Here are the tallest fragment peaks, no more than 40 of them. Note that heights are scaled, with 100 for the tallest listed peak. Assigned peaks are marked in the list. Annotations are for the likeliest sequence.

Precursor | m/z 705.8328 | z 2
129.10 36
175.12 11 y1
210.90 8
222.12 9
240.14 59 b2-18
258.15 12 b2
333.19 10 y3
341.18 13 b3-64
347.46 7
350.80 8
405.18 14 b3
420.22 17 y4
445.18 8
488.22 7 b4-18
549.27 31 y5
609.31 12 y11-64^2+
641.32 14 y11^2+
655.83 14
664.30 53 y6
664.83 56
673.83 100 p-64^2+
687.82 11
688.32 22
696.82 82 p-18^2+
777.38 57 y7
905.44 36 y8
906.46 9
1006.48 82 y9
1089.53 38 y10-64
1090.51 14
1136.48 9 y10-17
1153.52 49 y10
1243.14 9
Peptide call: EKM[Oxidation]TQLDESSAR
Posterior probability: 0.99
Chemical formula: C55H95N17O24S
Monoisotopic mass: 1409.6457 Da
Precursor mass error: +3.8 ppm
Protein: Methyl-accepting chemotaxis protein (DEACI_0123, A0A8S0XUJ7)
Location: 256-267
Taxon: Acididesulfobacillus acetoxydans
Precursor neutral mass: 1409.651 Da

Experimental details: Taxonomy: Acididesulfobacillus acetoxydans. Digestion enzyme: trypsin. The spectra come from Orbitrap Exploris 480, and fragmentation was by HCD.